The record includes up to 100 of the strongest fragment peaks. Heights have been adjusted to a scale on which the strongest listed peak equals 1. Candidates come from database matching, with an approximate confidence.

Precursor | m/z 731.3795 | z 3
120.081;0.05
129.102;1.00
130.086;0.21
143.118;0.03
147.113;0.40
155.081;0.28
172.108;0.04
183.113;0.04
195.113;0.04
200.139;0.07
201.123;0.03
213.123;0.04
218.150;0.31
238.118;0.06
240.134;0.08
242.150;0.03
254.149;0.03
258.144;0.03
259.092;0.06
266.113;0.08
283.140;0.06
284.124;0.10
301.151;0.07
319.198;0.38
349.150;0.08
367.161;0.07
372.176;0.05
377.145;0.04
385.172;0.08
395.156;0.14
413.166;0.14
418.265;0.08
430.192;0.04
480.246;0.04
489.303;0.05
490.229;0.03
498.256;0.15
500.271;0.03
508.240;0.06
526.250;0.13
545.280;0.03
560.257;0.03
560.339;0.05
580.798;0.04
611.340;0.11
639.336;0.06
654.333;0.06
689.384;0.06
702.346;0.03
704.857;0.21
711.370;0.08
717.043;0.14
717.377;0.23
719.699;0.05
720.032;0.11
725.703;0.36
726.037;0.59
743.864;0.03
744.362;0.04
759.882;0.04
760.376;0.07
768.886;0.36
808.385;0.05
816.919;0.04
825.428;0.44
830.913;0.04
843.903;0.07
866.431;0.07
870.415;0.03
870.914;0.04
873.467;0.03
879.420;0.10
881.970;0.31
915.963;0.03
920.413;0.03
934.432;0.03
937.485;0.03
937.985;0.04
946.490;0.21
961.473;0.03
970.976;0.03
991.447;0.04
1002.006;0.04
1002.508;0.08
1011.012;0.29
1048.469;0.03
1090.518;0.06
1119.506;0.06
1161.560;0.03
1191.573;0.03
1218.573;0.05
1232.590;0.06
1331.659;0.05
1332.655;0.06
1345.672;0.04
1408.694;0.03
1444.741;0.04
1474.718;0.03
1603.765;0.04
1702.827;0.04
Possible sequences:
  [+43.0058]-KEELLQTFAREDEAAVTAK - 0.85
PTMs: carbamylation on the N-terminus; Explained intensity: 68%; Cleavages seen: 16 of 18; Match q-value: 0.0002; Source protein: Ribosomal protein L19 (LOC113496638, A0A7E5VTX2); Protein positions: 181-199; Protein's organism: Trichoplusia ni; Residues the ladder does not order: R10-D12
Ion assignments: y1 (147.113), y2 (218.150), y3 (319.198), y4 (418.265), y5 (489.303), y6 (560.339), y7 (689.384), y10^2 (545.280), y11^2 (580.798), y12^2 (654.333), y13 (1408.694), y13^2 (704.857), y14^2 (768.886), y15^2 (825.428), y16^2 (881.970), y17^2 (946.490), y18^2 (1011.012), b1 (172.108), b2 (301.151), b3 (430.192), y1-18 (129.102), y1-17 (130.086), y2-18 (200.139), y2-17 (201.123), y14-18^2 (759.882), y14-17^2 (760.376), y15-17^2 (816.919), y17-17^2 (937.985), y18-18^2 (1002.006), y18-17^2 (1002.508), b2-18 (283.140), b2-17 (284.124), b3-17 (413.166), b4-17 (526.250), b5-17 (639.336), b12-17^2 (743.864), b13-17^2 (808.385), b14-17^2 (843.903), b15-17^2 (879.420), prec-17^3 (725.703), internal LQ (242.150), internal EE (259.092), internal EEL (372.176), imm. F (120.081), prec-17^3 iso1 (726.037), b12-17^2 iso1 (744.362)

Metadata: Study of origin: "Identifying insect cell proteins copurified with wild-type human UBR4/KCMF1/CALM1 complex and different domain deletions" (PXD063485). The sample was taken from Trichoplusia ni. Recorded for this sample: strain: High Five cells; material: purified recombinant human UBR4/KCMF1/CALM1 complex with copurified insect proteins; extract: HisTrap affinity and size-exclusion purification. Proteins were subjected to digestion with trypsin. Fragmentation was carried out by HCD, with Orbitrap Exploris 480 as the instrument.